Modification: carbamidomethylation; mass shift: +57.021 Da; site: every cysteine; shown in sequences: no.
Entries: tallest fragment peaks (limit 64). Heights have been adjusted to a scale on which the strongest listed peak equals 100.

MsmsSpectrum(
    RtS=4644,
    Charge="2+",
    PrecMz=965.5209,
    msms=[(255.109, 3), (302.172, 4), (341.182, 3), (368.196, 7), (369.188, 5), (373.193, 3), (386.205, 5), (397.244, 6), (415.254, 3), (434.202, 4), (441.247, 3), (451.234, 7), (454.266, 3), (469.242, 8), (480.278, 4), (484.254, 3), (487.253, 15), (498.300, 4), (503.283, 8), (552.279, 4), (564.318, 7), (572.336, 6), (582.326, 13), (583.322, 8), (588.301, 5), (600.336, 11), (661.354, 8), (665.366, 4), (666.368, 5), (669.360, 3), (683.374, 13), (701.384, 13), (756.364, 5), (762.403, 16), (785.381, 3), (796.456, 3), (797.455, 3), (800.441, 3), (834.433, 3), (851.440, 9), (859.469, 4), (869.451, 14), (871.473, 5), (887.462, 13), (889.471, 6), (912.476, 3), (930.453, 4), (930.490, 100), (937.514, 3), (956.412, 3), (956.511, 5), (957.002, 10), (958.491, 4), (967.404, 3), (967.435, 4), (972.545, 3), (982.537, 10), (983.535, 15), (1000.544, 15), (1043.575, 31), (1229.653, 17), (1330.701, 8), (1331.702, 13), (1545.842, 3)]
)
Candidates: no confident match
Observed mass: 1929.027 Da

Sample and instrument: Derived from Adineta vaga. Conditions of this sample: material: whole animal soluble protein extract. Enzyme used for proteolysis: trypsin. Note that the instrument was timsTOF Pro.